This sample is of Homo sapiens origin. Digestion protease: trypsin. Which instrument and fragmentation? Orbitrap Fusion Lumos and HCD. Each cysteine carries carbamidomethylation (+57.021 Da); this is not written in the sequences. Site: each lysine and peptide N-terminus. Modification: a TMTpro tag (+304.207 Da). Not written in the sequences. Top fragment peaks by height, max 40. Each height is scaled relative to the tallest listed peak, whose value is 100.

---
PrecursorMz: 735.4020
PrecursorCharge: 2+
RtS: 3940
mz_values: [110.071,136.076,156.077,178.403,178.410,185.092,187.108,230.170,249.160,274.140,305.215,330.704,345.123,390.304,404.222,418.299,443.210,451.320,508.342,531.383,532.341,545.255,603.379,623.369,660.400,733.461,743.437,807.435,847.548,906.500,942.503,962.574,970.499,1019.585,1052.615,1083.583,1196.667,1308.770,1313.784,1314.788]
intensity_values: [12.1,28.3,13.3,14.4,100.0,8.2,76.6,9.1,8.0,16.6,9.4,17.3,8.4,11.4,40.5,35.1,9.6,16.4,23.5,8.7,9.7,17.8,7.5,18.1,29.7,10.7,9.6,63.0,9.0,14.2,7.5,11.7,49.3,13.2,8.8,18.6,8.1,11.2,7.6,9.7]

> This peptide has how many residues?
Peptide length = 11 residues.

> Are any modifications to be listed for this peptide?
Yes, it carries oxidation on M5.

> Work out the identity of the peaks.
y2 = 187.108, y3 = 274.140, b1 = 418.299, b2 = 532.341, b3 = 603.379, b4 = 660.400, b5 = 807.435, b6 = 970.499, b7 = 1083.583, b8 = 1196.667, b5-CH4SO = 743.437, b6-CH4SO = 906.500, b7-CH4SO = 1019.585, a1 = 390.304, a6 = 942.503, internal SP = 185.092, Y immonium = 136.076, intact tag = 305.215

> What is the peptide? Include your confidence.
INAGM(ox)YILSPA, confident

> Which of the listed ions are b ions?
b1, b2, b3, b4, b5, b6, b7 and b8.

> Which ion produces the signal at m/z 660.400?
The annotation at m/z 660.400 is b4, which stands for the first 4 residues (INAG), charge 1+.

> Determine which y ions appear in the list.
y2 and y3.